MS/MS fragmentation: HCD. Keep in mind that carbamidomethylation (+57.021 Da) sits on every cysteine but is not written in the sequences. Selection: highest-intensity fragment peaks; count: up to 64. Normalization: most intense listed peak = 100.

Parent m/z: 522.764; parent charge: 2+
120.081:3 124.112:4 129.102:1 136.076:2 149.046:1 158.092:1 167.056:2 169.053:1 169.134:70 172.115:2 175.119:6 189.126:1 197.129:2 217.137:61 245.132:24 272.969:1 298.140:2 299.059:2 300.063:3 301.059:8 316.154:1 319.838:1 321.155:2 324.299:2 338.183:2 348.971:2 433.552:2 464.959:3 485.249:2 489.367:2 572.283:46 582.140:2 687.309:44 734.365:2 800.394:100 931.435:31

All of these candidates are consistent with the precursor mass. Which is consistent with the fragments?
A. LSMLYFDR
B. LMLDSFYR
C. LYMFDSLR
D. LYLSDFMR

B, that is, LMLDSFYR. Matched b and y ions by option: 2 for A, 8 for B, 2 for C and 2 for D.

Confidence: confident, 99%
Ion assignments:
ion	m/z
y1 +R	175.12
y2 +Y	338.18
y3 +F	485.25
y4 +S	572.28
y5 +D	687.31
y6 +L	800.39
y7 +M	931.44
b2 +LM	245.13
y1-NH3	158.09
y2-NH3	321.16
a2	217.14
immonium F	120.08
immonium Y	136.08